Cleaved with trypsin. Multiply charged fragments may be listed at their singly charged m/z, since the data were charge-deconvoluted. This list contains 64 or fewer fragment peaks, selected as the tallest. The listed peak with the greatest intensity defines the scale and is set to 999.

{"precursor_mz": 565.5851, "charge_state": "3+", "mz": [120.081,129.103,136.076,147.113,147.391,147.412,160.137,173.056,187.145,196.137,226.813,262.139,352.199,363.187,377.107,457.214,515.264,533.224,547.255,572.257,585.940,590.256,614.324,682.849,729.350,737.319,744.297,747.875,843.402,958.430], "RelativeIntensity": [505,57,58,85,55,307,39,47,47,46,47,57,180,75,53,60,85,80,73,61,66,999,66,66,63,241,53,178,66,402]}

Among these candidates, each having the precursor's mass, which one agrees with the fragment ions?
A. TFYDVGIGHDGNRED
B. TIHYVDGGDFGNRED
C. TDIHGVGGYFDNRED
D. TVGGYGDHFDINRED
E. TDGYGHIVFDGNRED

Pick B, TIHYVDGGDFGNRED. Matched b and y ions by option: 2 for A, 9 for B, 1 for C, 1 for D and 3 for E.

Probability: 99%
What each peak is: 533.224 = y4; 590.256 = y5 +G; 737.319 = y6 +F; 352.199 = b3 +TIH; 515.264 = b4 +Y; 614.324 = b5 +V; 729.350 = b6 +D; 843.402 = b8 +GG; 958.430 = b9 +D; 187.145 = a2; 173.056 = internal DG; 457.214 = internal GNRE; 120.081 = Imm-F; 136.076 = Imm-Y